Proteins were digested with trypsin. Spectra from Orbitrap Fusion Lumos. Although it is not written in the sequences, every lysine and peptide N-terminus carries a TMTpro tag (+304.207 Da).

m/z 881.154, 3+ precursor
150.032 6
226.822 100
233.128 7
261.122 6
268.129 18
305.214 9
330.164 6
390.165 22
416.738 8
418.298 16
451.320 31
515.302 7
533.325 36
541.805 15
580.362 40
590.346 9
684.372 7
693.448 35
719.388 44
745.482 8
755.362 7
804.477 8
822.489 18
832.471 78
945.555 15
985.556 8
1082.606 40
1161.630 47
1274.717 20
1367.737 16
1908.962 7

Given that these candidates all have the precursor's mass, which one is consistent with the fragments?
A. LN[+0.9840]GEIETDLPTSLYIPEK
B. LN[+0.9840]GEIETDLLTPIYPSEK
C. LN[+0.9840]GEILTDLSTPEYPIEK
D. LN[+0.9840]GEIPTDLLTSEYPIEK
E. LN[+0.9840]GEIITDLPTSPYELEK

Choose E, LN[+0.9840]GEIITDLPTSPYELEK. Matching the b and y ions to the spectrum gives 7 for A, 7 for B, 15 for C, 10 for D and 17 for E.

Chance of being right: 0.99
Fragment ions: int PY-CO = 233.128, int PY = 261.122, tag ion = 305.214, int ITD = 330.164, int PYE = 390.165, b1 = 418.298, y1 = 451.320, b2 = 533.325, y6^2+ = 541.805, y2 = 580.362, b3 = 590.346, y9^2+ = 684.372, y3 = 693.448, b4 = 719.388, y4-H2O = 804.477, y4 = 822.489, b5 = 832.471, b6 = 945.555, y5 = 985.556, y6 = 1082.606, b8 = 1161.630, b9 = 1274.717, y9 = 1367.737